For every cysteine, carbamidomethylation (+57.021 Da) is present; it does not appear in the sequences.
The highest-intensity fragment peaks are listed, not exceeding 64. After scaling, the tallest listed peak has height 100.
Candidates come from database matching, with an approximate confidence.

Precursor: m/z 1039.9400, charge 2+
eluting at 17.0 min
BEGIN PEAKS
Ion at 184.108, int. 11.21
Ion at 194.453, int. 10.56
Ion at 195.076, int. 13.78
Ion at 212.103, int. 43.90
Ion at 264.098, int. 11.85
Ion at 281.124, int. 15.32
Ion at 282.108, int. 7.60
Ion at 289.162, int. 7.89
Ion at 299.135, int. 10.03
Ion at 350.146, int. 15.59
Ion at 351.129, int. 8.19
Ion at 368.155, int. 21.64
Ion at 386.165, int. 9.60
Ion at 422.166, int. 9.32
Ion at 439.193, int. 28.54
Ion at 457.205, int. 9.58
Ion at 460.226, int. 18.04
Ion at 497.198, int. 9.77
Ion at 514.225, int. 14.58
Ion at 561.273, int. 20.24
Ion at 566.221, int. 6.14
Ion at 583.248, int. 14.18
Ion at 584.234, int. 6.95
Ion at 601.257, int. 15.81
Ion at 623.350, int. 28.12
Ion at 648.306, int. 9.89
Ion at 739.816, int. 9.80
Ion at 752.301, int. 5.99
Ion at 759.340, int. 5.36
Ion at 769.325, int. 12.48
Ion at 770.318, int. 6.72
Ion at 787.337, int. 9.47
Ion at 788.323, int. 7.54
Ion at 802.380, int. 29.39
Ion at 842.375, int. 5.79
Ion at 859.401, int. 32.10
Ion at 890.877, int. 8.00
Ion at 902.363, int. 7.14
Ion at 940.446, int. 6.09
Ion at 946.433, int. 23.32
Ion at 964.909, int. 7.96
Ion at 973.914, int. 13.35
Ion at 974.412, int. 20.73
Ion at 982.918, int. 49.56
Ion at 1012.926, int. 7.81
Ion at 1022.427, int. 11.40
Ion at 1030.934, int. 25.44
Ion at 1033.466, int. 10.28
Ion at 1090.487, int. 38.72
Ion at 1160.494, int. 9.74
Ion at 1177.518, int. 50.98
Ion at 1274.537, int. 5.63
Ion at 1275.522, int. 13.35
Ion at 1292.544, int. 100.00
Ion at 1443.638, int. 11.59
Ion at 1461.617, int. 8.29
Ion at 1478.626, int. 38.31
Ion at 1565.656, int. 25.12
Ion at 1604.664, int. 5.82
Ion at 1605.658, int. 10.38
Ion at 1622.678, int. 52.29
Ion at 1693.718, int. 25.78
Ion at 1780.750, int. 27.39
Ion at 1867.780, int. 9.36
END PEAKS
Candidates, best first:
1. NPSSAGSWN[Deamidated]SGSSGPGSTGNRN: 99%
Chemical formula: C81H123N29O36 | Error: -1.5 ppm | Source protein: Fibrinogen alpha chain (FGA, P02671) | Species: Homo sapiens | Observed mass: 2077.865 Da
Fragment assignments:
y2 289.162
y4 460.226
y5 561.273
y6 648.306
y8 802.380
y9 859.401
y10 946.433
y11 1033.466
y12 1090.487
y13 1177.518
y14 1292.544
y15 1478.626
y15(2+) 739.816
y16 1565.656
y17 1622.678
y18 1693.718
y19 1780.750
y19(2+) 890.877
y20 1867.780
y21(2+) 982.918
b2 212.103
b3 299.135
b4 386.165
b5 457.205
b6 514.225
b7 601.257
b8 787.337
b9 902.363
b21(2+) 973.914
y9-NH3 842.375
y13-NH3 1160.494
y14-H2O 1274.537
y14-NH3 1275.522
y17-H2O 1604.664
y17-NH3 1605.658
y21-NH3(2+) 974.412
b2-NH3 195.076
b3-H2O 281.124
b3-NH3 282.108
b4-H2O 368.155
b5-H2O 439.193
b6-NH3 497.198
b7-H2O 583.248
b7-NH3 584.234
b8-H2O 769.325
b21-H2O(2+) 964.909
a2 184.108
a8 759.340
precursor-H2O(2+) 1030.934

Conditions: This one is from Homo sapiens. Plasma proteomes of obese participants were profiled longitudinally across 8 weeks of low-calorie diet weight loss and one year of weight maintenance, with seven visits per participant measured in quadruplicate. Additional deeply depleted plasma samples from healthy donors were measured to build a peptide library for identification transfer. Peptides were fragmented with HCD.